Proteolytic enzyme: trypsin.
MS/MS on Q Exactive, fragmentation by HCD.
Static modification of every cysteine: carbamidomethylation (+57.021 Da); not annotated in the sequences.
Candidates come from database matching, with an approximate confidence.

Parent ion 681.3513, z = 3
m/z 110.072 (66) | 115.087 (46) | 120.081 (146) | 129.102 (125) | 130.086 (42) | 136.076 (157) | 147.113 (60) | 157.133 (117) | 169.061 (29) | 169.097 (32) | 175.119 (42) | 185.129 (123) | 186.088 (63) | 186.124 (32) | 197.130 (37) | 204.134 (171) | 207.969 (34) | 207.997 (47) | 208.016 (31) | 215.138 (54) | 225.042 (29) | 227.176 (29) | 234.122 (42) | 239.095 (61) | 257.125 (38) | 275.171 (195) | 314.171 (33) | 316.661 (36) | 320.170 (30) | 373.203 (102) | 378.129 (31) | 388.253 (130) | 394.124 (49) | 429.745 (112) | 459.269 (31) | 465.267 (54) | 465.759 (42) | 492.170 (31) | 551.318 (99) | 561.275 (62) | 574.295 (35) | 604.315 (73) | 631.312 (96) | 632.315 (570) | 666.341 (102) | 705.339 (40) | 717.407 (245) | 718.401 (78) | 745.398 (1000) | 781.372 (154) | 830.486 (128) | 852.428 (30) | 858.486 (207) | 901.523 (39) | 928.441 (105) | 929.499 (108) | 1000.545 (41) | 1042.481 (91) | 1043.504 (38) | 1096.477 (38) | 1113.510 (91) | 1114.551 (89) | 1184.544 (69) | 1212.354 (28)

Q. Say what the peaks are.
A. {"y1": 147.113, "y2": 204.134, "y3": 275.171, "y4": 388.253, "y5": 551.318, "y6": 666.341, "y7": 781.372, "y8": 928.441, "y9": 1042.481, "y10": 1113.510, "b2": 320.170, "b5": 561.275, "b6": 632.315, "b6^2": 316.661, "b7": 745.398, "b7^2": 373.203, "b8": 858.486, "b8^2": 429.745, "b9^2": 465.267, "y1-H2O": 129.102, "y1-NH3": 130.086, "y2-H2O": 186.124, "a6": 604.315, "a7": 717.407, "a8": 830.486, "int(AL-CO)": 157.133, "int(AL)": 185.129, "int(AN)": 186.088, "int(LL)": 227.176, "int(AAN)": 257.125, "int(FDD)": 378.129, "int(DDY)": 394.124, "int(NFDD)": 492.170, "immonium F": 120.081, "immonium Y": 136.076}

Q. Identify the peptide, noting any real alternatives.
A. RYPSGALLAANFDDYLAGK
Match confidence: 99%

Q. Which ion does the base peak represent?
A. mz=745.398; ion=b7; description=the first 7 residues (RYPSGAL), charge 1+

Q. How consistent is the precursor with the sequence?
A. Error +2.5 ppm vs. calculated m/z 681.3496.